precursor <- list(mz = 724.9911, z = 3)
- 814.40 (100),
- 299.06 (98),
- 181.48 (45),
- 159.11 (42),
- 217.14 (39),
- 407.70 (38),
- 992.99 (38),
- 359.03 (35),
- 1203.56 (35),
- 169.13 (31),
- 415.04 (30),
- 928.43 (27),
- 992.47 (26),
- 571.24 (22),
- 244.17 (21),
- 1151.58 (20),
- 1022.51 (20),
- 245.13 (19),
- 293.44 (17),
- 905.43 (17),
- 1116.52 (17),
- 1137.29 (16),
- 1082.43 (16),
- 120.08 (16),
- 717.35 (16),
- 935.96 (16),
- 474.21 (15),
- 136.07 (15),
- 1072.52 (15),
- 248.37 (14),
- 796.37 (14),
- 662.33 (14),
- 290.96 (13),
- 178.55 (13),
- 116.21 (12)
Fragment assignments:
244.17  y2
717.35  y6
814.40  y7
407.70  y7 2+
928.43  y8
1116.52  y10
1203.56  y11
245.13  b2
796.37  y7-H2O
217.14  a2
571.24  int. PSEQE
120.08  imm F
Candidates, best first:
1) IMGFDFC[Carbamidomethyl]VSSTNPSEQEPK, strong, 90%
Modifications: carbamidomethylation on C7 | Molecular formula: C93H141N23O33S2 | Theoretical neutral mass: 2171.9504 Da | Error: +0.5 ppm | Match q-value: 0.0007 | From protein: SCY1-like protein 2 (SCYL2, Q6P3W7) | Taxon: Homo sapiens | Precursor neutral mass: 2171.951 Da

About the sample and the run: In terms of species, the sample is from Homo sapiens. The study asks which post-translational modifications leucyl-tRNA synthetase (LARS) acquires when cells are stimulated with amino acids, linked to its lysosomal, mTORC1-activating role. FLAG-tagged LARS expressed in HEK293T cells was affinity-purified after 24 h amino acid starvation or after 1 h amino acid restimulation, and the LARS gel band was analysed for phosphorylation. HEK293T cells transfected with FLAG-LARS; RIPA lysis, anti-FLAG resin pull-down, SDS-PAGE, in-gel trypsin digestion of LARS band, graphite desalting; label-free LC-MS/MS on Orbitrap Eclipse. Recorded for this sample: strain: HEK293T; material: cells; genotype: overexpression of FLAG-tagged LARS; extract: anti-FLAG affinity purification, in-gel digest of LARS band. Proteins were subjected to digestion with trypsin. MS used: Orbitrap Eclipse.